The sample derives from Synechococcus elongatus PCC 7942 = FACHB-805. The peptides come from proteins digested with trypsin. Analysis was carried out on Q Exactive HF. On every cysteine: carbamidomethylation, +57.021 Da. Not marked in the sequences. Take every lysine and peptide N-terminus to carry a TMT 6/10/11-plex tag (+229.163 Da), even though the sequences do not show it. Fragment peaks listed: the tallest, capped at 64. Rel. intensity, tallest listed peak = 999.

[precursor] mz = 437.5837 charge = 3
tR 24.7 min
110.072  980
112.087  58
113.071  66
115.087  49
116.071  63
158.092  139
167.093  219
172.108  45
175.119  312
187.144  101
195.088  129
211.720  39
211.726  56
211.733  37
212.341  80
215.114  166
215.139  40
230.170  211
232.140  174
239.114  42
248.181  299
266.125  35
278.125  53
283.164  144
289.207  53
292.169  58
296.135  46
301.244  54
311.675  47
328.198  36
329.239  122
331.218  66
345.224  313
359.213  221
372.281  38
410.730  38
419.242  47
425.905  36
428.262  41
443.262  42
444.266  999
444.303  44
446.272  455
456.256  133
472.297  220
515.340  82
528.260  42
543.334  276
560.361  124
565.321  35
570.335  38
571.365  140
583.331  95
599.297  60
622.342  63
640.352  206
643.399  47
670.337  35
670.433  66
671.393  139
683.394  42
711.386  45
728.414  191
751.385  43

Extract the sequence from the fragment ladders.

Precursor (3+) at m/z 437.5837: neutral mass 1309.729 Da.

Here is the y series, read from the C-terminus and starting from water plus a proton (19.018):
y1 175.119: +156.101 = R
y2 232.140: +57.021 = G
y3 345.224: +113.084 = L/I
y4 446.272: +101.048 = T
y5 583.331: +137.059 = H
y6 640.352: +57.021 = G
MH+ exceeds the last y ion by 670.38, corresponding to a stretch that the mass alone does not identify

b series (read from the N-terminus; start 1.007, a proton):
b1 329.239: +328.232 = V with the terminal +229.16
b2 444.266: +115.027 = D
b3 543.334: +99.068 = V
b4 671.393: +128.059 = Q
b5 728.414: +57.021 = G

The matched peptide reads VDVQGHTIGR and has a calculated mass of 1309.731 Da. The masses do not tell L from I, so that choice is not read from the ladders.

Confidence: firm
Annotation: 110.072 [Imm-H], 112.087 [Imm-R-NH3], 158.092 [y(1)-NH3+], 167.093 [GH-CO internal], 175.119 [y(1)+], 187.144 [TI-CO internal], 195.088 [GH internal], 215.114 [y(2)-NH3+], 215.139 [TI internal], 230.170 [whole tag], 232.140 [y(2)+], 239.114 [HT internal], 278.125 [GHT-H2O internal], 283.164 [y(5)-H2O++], 292.169 [y(5)++], 296.135 [GHT internal], 301.244 [a(1)+], 311.675 [y(6)-H2O++], 328.198 [y(3)-NH3+], 329.239 [b(1)+], 345.224 [y(3)+], 428.262 [y(4)-H2O+], 444.266 [b(2)+], 446.272 [y(4)+], 515.340 [a(3)+], 543.334 [b(3)+], 565.321 [y(5)-H2O+], 583.331 [y(5)+], 622.342 [y(6)-H2O+], 640.352 [y(6)+], 643.399 [a(4)+], 671.393 [b(4)+], 711.386 [b(5)-NH3+], 728.414 [b(5)+], 751.385 [y(7)-NH3+]